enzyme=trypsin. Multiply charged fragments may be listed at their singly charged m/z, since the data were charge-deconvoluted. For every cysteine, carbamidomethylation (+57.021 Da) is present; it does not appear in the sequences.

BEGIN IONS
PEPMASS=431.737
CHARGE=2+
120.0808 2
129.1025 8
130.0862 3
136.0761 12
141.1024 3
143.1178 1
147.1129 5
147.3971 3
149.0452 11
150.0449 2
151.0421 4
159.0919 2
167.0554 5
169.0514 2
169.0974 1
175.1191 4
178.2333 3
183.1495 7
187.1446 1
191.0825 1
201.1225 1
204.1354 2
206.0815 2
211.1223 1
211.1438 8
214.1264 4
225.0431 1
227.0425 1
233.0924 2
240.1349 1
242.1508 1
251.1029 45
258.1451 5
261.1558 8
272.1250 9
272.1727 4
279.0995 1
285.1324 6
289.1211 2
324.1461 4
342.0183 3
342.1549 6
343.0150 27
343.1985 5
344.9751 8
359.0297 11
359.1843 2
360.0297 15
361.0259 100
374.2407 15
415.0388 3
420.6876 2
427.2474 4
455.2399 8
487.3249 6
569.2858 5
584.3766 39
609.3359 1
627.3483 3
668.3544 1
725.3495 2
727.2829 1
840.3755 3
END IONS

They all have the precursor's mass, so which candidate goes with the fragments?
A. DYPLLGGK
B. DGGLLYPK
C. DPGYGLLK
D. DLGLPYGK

Answer: A (DYPLLGGK). b and y ion matches: 7 for A, 1 for B, 1 for C and 2 for D.

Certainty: 0.99
Identified fragments:
mz,ion
147.1129,y1
204.1354,y2
261.1558,y3
374.2407,y4
487.3249,y5
584.3766,y6
279.0995,b2
129.1025,y1-H2O
130.0862,y1-NH3
251.1029,a2
136.0761,imm. Y